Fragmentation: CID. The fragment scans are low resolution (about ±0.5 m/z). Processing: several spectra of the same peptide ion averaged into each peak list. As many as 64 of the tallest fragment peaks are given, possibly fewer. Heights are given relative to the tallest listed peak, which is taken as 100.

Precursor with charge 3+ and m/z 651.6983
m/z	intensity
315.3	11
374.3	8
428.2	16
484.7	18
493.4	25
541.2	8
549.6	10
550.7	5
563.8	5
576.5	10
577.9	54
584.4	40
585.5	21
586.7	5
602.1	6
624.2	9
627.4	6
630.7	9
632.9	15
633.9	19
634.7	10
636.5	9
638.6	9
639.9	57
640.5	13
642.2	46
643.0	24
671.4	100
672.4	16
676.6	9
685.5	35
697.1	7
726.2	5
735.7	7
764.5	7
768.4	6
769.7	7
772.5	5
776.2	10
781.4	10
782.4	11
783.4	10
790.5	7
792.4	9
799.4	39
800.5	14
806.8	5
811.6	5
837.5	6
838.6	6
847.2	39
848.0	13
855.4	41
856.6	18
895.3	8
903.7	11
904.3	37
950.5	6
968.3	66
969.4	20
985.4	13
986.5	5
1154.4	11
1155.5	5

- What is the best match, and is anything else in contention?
  LEATQQLALWQSPLNLK (99%)

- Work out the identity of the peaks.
  374.3 is y3; 428.2 is b8^2; 493.4 is y8^2; 549.6 is y9^2; 576.5 is y10-H2O^2; 577.9 is b10^2; 584.4 is y5; 632.9 is b11-H2O^2 or y11-H2O^2; 642.2 is y11^2 or b11^2; 671.4 is y6; 672.4 is y6 13C; 676.6 is b12-H2O^2; 685.5 is b12^2; 781.4 is y7-H2O or b14-H2O^2; 782.4 is y7-NH3; 790.5 is b14^2; 799.4 is y7; 800.5 is y7 13C; 811.6 is y14-H2O^2; 847.2 is b15^2 or y15-H2O^2; 855.4 is b8; 856.6 is b8 13C; 904.3 is b16^2; 950.5 is b9-H2O; 968.3 is b9; 969.4 is b9 13C; 985.4 is y8; 986.5 is y8 13C; 1154.4 is b10; 1155.5 is b10 13C

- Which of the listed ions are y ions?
  y3, y5, y6, y7, y8 and y9.

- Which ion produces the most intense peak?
  Peak m/z 671.4 -> y6: the last 6 residues (SPLNLK), charge 1+.